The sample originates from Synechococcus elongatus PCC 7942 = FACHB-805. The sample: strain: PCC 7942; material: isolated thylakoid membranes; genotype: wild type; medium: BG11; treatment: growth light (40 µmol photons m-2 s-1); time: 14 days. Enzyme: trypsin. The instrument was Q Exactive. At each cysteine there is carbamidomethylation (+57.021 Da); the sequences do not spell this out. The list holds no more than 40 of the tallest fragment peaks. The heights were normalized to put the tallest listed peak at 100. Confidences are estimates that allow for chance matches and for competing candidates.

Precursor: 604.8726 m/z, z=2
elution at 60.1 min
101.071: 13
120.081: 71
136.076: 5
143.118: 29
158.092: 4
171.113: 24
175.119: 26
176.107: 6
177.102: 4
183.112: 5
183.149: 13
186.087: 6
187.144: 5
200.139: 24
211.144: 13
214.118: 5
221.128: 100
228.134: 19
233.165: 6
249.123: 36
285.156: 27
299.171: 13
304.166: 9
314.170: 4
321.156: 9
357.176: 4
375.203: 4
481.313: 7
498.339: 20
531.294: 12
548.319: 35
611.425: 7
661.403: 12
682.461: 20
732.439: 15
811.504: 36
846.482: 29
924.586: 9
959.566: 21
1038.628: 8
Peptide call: AVNIEAIPLLR 99%
Modified residues: none
Elemental formula: C55H97N15O15
Calculated mass: 1207.7289 Da
Error: +1.5 ppm
Bonds covered: 7 of 10
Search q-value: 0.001
Neutral mass: 1207.731 Da
Cleavage: one end was not made by the enzyme
Peak labels: 143.118 a2+, 158.092 y1-NH3+, 171.113 b2+, 175.119 y1+, 285.156 b3+, 314.170 int(IEA), 357.176 int(NIE), 481.313 y4-NH3+, 498.339 y4+, 611.425 y5+, 682.461 y6+, 811.504 y7+, 924.586 y8+, 1038.628 y9+